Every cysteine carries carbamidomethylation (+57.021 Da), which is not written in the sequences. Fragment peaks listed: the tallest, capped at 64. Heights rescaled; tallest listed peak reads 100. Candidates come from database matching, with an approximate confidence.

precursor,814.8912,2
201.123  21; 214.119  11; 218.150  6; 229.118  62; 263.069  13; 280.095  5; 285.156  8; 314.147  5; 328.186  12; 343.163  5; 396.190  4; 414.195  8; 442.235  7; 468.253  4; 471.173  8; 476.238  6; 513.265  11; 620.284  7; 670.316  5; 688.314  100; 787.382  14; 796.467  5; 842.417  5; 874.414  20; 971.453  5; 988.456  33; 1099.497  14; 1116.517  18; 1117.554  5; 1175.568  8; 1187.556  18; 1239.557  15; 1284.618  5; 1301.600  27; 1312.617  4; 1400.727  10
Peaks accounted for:
218.150 y2 +AK
476.238 y4 +EE
688.314 y6 +PD
787.382 y7 +V
874.414 y8 +S
988.456 y9 +N
1116.517 y10 +Q
1187.556 y11 +A
1301.600 y12 +N
229.118 b2 +VE
328.186 b3 +V
513.265 b5 +NA
1099.497 y10-17
201.123 a2
214.119 internal VN
285.156 internal VNA
314.147 internal NAQ
343.163 internal EVN
414.195 internal EVNA
471.173 internal PDEE
Plausible peptides:
- VEVNAQNSVPDEEAK	99%
Modified residues: none
Formula: C67H109N19O28
Share of listed intensity explained: 79%
From protein: Caldesmon (CALD1, Q05682)
Observed mass: 1627.768 Da

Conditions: The sample comes from Homo sapiens. MS2 fragmentation method: HCD.